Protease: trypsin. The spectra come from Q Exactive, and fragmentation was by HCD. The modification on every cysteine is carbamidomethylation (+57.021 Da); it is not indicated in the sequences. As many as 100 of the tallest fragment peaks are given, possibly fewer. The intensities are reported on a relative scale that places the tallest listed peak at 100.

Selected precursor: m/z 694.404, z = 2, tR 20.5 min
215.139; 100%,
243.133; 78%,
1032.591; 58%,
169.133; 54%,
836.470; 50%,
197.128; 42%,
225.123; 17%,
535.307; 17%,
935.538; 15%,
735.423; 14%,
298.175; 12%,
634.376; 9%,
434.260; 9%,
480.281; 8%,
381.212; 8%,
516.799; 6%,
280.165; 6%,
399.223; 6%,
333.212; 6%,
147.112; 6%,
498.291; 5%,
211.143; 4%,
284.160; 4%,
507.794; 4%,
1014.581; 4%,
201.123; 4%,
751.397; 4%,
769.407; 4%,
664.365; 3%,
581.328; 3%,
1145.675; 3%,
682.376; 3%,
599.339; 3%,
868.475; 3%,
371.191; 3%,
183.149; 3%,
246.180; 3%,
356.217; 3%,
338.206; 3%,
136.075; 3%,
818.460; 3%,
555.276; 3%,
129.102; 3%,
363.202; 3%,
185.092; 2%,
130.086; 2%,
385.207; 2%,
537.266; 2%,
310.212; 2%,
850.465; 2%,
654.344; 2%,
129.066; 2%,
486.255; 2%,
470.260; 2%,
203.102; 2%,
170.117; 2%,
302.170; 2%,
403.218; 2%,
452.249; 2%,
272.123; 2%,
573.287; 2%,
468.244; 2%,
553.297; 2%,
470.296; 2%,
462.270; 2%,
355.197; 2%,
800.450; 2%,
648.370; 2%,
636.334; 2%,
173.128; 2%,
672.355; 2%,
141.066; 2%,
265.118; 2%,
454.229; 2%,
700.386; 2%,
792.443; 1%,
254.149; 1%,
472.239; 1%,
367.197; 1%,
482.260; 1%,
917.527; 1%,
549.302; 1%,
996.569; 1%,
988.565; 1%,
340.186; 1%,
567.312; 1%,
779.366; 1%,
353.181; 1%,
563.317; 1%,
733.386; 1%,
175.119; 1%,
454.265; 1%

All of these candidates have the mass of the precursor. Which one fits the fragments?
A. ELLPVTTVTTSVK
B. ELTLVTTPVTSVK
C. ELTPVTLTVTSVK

Which one? A, ELLPVTTVTTSVK. Ion matches (b and y): 14 for A, 6 for B and 7 for C.

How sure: high
Ion assignments: 147.11 y1 +K, 246.18 y2 +V, 333.21 y3 +S, 434.26 y4 +T, 535.31 y5 +T, 634.38 y6 +V, 735.42 y7 +T, 836.47 y8 +T, 935.54 y9 +V, 1032.59 y10 +P, 516.80 y10²⁺, 1145.68 y11 +L, 243.13 b2 +EL, 356.22 b3 +L, 129.10 y1-H2O, 130.09 y1-NH3, 818.46 y8-H2O, 917.53 y9-H2O, 1014.58 y10-H2O, 507.79 y10-H2O²⁺, 225.12 b2-H2O, 338.21 b3-H2O, 215.14 a2, 169.13 int. PV-CO, 173.13 int. VT-CO, 183.15 int. LP-CO, 185.09 int. TT-H2O, 197.13 int. PV, 201.12 int. VT, 203.10 int. TT, 211.14 int. LP, 280.17 int. PVT-H2O, 284.16 int. VTT-H2O, 298.18 int. PVT, 302.17 int. VTT, 310.21 int. LPV, 399.22 int. PVTT, 403.22 int. TTVT, 498.29 int. PVTTV, 599.34 int. PVTTVT